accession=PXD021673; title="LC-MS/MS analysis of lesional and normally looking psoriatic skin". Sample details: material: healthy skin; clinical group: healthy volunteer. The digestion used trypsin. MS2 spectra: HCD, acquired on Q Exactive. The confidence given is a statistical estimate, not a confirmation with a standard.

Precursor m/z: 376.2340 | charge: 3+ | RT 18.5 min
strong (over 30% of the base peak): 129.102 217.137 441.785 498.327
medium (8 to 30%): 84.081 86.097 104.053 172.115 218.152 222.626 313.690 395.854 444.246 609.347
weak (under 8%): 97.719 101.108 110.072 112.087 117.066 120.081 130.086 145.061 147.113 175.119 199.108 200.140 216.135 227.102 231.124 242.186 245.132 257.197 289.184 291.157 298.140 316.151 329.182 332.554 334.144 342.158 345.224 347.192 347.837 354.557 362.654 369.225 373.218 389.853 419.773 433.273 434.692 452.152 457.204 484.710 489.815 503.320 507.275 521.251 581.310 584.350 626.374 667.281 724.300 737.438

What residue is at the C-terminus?
That is arginine (R).

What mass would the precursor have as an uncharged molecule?
1125.680 Da, which is the difference m/z − 1.00728 multiplied by 3.

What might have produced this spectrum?
MIKKPRPTR
Reliability: secure
Other possibilities: none found

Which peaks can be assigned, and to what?
84.081 imm(K-NH3), 86.097 imm(L/I), 101.108 imm(K), 104.053 imm(M), 112.087 imm(R-NH3), 175.119 y1, 199.108 PT internal, 217.137 a2, 242.186 IK internal, 245.132 b2, 257.197 KK internal, 313.690 y5++, 332.554 y8+++, 369.225 b6-NH3++, 373.218 y3, 433.273 y7-NH3++, 441.785 y7++, 489.815 y8-NH3++, 498.327 y8++, 609.347 y5-NH3, 626.374 y5